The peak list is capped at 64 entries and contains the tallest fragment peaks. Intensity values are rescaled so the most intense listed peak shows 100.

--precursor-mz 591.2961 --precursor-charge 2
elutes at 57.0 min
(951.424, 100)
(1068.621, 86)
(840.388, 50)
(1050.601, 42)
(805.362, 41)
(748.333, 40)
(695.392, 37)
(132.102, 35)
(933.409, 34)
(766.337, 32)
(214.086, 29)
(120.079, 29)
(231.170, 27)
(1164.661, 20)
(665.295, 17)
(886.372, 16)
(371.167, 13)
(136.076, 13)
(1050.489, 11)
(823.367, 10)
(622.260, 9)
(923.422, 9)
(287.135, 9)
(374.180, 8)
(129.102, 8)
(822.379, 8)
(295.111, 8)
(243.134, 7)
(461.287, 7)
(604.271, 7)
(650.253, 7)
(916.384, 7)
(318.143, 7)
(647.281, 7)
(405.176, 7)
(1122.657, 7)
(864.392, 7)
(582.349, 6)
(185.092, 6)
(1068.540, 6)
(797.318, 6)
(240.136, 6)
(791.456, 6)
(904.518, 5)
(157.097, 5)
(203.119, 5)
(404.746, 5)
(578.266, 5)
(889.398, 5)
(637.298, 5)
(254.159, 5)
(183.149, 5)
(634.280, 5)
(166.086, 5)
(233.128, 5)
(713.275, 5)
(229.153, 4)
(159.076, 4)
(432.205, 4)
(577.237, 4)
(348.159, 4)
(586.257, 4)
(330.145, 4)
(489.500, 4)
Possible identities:
1) SPYGPYTGQVL - 0.99
Chemical formula: C55H80N12O17
Theoretical neutral mass: 1180.5764 Da
Bonds covered: 8 of 10
Protein match: Nuclear exosome regulator NRDE2 (NRDE2, Q9H7Z3)
Species: Homo sapiens
Measured neutral mass: 1180.578 Da
Fragment matches:
(951.424, 100) b9
(1068.621, 86) unknown
(840.388, 50) unknown
(1050.601, 42) unknown
(805.362, 41) b8-H2O
(748.333, 40) b7-H2O
(695.392, 37) unknown
(132.102, 35) y1
(933.409, 34) b9-H2O
(766.337, 32) b7
(214.086, 29) unknown
(120.079, 29) unknown
(231.170, 27) y2
(1164.661, 20) unknown
(665.295, 17) b6
(886.372, 16) unknown
(371.167, 13) unknown
(136.076, 13) Y immonium
(1050.489, 11) b10
(823.367, 10) b8
(622.260, 9) unknown
(923.422, 9) a9
(287.135, 9) int(TGQ)
(374.180, 8) unknown
(129.102, 8) unknown
(822.379, 8) unknown
(295.111, 8) unknown
(243.134, 7) unknown
(461.287, 7) unknown
(604.271, 7) unknown
(650.253, 7) unknown
(916.384, 7) unknown
(318.143, 7) int(PYG)
(647.281, 7) b6-H2O
(405.176, 7) b4
(1122.657, 7) unknown
(864.392, 7) unknown
(582.349, 6) unknown
(185.092, 6) b2
(1068.540, 6) unknown
(797.318, 6) unknown
(240.136, 6) unknown
(791.456, 6) unknown
(904.518, 5) unknown
(157.097, 5) a2
(203.119, 5) unknown
(404.746, 5) unknown
(578.266, 5) unknown
(889.398, 5) unknown
(637.298, 5) a6
(254.159, 5) unknown
(183.149, 5) unknown
(634.280, 5) unknown
(166.086, 5) unknown
(233.128, 5) unknown
(713.275, 5) unknown
(229.153, 4) unknown
(159.076, 4) int(TG)
(432.205, 4) unknown
(577.237, 4) unknown
(348.159, 4) b3
(586.257, 4) unknown
(330.145, 4) b3-H2O
(489.500, 4) unknown

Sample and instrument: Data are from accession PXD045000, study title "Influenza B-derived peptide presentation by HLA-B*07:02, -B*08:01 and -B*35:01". The sample material stems from Homo sapiens. Sample conditions: strain: C1R.B*07:02; material: B-lymphoblastoid cells; genotype: transfected with HLA-B*07:02; treatment: uninfected; extract: HLA class I peptides immunopurified with W6/32 antibody; fraction: pool 8. A protease was not used on the sample before the peptides were measured. The measurements were made on Q Exactive.